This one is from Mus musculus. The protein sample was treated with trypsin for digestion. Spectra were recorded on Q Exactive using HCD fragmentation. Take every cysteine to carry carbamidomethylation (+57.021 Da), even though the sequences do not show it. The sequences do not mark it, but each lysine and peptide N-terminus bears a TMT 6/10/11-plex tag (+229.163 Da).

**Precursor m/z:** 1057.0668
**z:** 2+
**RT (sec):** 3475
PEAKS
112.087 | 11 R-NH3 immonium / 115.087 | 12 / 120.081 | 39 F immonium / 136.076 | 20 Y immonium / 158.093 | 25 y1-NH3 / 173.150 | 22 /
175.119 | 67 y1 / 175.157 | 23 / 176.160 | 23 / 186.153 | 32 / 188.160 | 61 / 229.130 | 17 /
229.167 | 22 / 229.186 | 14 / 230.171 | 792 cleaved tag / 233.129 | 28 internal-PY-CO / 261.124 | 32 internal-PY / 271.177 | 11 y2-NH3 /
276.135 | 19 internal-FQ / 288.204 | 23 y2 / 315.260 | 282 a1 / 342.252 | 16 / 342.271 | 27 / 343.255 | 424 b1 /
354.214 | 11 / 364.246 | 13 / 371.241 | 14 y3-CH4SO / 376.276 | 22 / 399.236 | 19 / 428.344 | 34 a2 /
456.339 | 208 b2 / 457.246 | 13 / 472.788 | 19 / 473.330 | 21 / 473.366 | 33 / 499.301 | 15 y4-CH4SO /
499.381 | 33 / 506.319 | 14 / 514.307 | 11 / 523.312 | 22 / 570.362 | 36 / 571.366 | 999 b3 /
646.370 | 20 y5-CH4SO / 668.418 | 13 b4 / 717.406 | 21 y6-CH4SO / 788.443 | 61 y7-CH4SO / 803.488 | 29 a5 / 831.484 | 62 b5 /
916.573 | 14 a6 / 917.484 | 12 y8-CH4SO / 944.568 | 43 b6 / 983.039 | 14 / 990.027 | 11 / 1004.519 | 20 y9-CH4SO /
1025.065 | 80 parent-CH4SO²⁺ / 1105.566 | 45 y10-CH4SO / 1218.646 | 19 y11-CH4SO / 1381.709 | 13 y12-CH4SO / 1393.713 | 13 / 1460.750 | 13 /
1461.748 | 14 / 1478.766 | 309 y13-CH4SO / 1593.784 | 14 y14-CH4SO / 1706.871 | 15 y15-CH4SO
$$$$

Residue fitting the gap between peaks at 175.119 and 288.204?
A residue mass of 113.084, that of leucine or isoleucine (L/I), matches the observed gap of 113.085.

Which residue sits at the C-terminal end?
Residue: arginine (R).

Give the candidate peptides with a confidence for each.
ILDPYITSEAAFQM(ox)LR
Estimated probability: 99%

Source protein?
Type 2 lactosamine alpha-2,3-sialyltransferase (St3gal6, Q8VIB3), residues 228 to 243.

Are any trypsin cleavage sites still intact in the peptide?
No, none.

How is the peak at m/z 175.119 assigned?
m/z 175.119 represents y1, namely the last residue (R), charge 1+.